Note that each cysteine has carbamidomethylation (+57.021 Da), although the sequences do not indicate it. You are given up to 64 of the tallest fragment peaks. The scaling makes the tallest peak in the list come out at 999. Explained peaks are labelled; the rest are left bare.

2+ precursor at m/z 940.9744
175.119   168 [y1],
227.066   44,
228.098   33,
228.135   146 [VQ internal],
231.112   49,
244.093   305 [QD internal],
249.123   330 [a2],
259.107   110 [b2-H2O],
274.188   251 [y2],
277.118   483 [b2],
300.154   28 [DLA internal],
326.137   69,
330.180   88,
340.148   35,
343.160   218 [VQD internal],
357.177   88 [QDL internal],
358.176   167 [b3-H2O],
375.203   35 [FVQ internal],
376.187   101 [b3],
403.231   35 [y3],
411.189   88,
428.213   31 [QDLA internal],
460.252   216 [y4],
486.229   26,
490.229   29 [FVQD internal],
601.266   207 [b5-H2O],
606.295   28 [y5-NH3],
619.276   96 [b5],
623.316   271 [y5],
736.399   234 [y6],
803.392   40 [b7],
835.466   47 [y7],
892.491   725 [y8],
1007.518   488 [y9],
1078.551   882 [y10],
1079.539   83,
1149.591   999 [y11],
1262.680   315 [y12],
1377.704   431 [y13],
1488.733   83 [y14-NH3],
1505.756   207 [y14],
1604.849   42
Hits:
1) EFVQDLAADGVIYGEVR (confident)
Modified residues: none
Precursor mass error: +1.4 ppm
Explained intensity: 93%
Bond coverage: 15 of 16
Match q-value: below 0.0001
Observed mass: 1879.934 Da

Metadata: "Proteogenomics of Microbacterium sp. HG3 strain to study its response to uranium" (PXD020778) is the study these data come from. The sample analysed here came from Microbacterium sp. The sample: strain: HG3. Digest: trypsin. Which instrument? Q Exactive HF.